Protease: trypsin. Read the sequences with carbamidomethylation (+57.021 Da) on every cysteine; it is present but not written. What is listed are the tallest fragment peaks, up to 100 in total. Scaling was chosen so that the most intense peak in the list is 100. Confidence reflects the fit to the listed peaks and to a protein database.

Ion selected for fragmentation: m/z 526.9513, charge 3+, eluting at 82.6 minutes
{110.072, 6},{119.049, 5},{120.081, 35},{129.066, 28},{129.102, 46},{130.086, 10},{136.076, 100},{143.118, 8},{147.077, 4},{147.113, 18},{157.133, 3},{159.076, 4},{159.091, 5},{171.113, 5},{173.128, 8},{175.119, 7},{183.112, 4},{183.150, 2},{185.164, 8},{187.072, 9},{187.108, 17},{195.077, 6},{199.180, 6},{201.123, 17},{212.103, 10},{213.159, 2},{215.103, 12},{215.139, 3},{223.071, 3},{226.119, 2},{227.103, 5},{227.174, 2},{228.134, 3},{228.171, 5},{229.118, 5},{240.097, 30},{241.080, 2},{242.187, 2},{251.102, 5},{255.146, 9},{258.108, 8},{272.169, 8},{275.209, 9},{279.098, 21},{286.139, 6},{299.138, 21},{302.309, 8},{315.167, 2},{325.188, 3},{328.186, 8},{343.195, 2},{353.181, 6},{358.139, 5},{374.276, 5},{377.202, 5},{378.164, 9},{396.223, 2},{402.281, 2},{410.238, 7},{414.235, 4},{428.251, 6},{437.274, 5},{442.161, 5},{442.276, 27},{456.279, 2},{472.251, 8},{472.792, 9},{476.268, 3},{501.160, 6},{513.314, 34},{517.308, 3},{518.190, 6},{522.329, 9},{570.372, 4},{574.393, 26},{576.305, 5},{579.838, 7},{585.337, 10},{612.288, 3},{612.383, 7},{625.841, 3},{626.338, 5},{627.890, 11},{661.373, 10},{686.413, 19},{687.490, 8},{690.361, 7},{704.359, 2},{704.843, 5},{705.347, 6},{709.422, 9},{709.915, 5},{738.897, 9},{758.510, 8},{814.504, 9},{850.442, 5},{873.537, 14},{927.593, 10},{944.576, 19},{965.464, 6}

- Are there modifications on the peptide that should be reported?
  No modifications to list.

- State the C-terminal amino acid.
  Lysine, written K.

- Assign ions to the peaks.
  136.076 = imm. Y | 129.102 = y1-H2O | 513.314 = y10-H2O²⁺ | 240.097 = b2-H2O | 574.393 = y5 | 944.576 = y9 | 147.113 = y1 | 873.537 = y8 | 661.373 = y12²⁺ | 130.086 = y1-NH3 | 522.329 = y10²⁺ | 275.209 = y2 | 378.164 = YDV internal | 472.792 = y9²⁺ | 258.108 = b2 | 758.510 = y7 | 579.838 = y11²⁺ | 518.190 = b4-H2O | 286.139 = DVA internal | 437.274 = y8²⁺ | 374.276 = y3 | 241.080 = b2-NH3

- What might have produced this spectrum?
  EQYDVADAISIVKK
Estimated confidence: very strong, 99%

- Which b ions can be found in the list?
  b2.

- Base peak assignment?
  The identity of the m/z 136.076 peak is imm. Y: the immonium ion of tyrosine.